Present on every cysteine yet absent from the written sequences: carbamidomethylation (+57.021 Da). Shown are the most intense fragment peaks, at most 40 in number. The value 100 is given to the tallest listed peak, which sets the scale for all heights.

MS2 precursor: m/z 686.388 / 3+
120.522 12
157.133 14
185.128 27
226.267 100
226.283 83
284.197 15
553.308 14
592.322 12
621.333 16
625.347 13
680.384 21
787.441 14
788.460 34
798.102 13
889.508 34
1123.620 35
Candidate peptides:
- LAVAEHLVTPHTSAVGVSLR - very likely, 90%
PTMs: none; Formula: C91H153N27O27; Matched intensity: 49%; Bond coverage: 7 of 19; Measured neutral mass: 2056.142 Da; Order not fixed by the main ion series: L1-A2, A4-E5, L7-T9, P10-H11, S13-R20
Peak annotations:
* 157.133 = a2
* 185.128 = b2
* 284.197 = b3
* 553.308 = y11-H2O++
* 621.333 = b6
* 680.384 = prec-H2O+++
* 787.441 = y15++
* 788.460 = y8
* 889.508 = y9
* 1123.620 = y11

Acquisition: Organisms in this study: Synechocystis sp. PCC 6803 and Chlamydomonas reinhardtii. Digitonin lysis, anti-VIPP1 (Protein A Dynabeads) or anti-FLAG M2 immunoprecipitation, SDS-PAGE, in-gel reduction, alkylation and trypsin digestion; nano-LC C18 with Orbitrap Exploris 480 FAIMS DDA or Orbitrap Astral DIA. Proteins were subjected to digestion with trypsin. Fragmentation was done with HCD.